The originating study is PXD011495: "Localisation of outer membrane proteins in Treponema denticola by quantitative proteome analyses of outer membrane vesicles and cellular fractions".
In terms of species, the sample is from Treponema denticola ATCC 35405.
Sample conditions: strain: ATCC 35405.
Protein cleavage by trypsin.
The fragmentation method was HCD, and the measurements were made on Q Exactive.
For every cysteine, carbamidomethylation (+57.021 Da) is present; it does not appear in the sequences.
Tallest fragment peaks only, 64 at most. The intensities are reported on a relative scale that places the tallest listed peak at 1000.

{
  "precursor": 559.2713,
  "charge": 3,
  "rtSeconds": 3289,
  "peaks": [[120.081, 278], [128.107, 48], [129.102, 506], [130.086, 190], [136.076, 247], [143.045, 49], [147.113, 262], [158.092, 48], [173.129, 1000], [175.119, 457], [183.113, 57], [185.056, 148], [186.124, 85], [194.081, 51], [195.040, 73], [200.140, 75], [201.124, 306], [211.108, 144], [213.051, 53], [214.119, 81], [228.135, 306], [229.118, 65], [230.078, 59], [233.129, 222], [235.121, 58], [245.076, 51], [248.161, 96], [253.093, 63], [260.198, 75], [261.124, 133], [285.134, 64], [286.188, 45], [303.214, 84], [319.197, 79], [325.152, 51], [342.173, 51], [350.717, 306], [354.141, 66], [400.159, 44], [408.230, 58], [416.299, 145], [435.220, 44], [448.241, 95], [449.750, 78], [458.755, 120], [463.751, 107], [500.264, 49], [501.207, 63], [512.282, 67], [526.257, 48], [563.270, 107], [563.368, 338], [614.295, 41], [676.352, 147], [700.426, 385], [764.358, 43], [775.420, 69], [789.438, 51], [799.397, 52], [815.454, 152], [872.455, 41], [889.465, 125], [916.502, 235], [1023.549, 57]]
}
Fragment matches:
- y(1), 147.113
- y(2), 260.198
- y(7), 789.438
- y(8)++, 463.751
- y(9), 1023.549
- y(9)++, 512.282
- b(2), 230.078
- y(1)-H2O, 129.102
- y(1)-NH3, 130.086
- b(2)-NH3, 213.051
- imm(Y), 136.076
ID: DNPYYPHEESLALK 0.90
Mods: none
Calculated mass: 1674.7890 Da
Error: +1.9 ppm
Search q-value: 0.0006
From protein: Uncharacterized protein (TDE_0994, Q73P06)
Residues: 454-467
Species: Treponema denticola
Neutral mass: 1674.792 Da
Residues the ladder does not order: D1-N2, P3-Y5, E8-A12